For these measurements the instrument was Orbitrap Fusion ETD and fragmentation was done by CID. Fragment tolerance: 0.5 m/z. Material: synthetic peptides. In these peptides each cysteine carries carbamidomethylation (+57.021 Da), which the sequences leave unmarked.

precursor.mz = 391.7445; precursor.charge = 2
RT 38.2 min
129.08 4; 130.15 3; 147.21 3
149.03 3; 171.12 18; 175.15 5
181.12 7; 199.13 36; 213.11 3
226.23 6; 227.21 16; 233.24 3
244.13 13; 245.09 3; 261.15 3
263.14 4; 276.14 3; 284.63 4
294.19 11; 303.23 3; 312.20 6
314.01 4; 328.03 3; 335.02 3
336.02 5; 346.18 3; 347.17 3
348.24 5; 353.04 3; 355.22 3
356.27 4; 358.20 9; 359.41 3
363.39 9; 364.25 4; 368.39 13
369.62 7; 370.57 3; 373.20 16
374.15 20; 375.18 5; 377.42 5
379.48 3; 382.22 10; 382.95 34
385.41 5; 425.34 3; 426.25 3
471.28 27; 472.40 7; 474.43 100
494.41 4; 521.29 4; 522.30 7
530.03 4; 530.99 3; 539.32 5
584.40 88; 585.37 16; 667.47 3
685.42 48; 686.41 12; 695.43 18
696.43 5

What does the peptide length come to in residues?
7 residues long.

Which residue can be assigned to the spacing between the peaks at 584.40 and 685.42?
The observed gap, 101.02, agrees with the residue mass of threonine (T), 101.05.

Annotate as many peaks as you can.
y1 at 147.21 | y2 at 244.13 | y3 at 358.20 | y4 at 471.28 | y5 at 584.40 | y6 at 685.42 | b2 at 199.13 | b3 at 312.20 | b4 at 425.34 | b5 at 539.32 | y1-H2O at 129.08 | y6-H2O at 667.47 | b2-H2O at 181.12 | b3-H2O at 294.19 | b5-H2O at 521.29 | b5-NH3 at 522.30 | a2 at 171.12 | p-H2O(2+) at 382.95 | y4 iso1 at 472.40 | y5 iso1 at 585.37 | y6 iso1 at 686.41

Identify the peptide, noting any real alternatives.
PTLLNPK
How sure: secure
Also possible: -

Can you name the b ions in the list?
b2, b3, b4 and b5.

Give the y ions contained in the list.
y1, y2, y3, y4, y5 and y6.

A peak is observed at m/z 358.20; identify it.
Ion: y3. m/z: 358.20. Corresponds to the last 3 residues (NPK), charge 1+.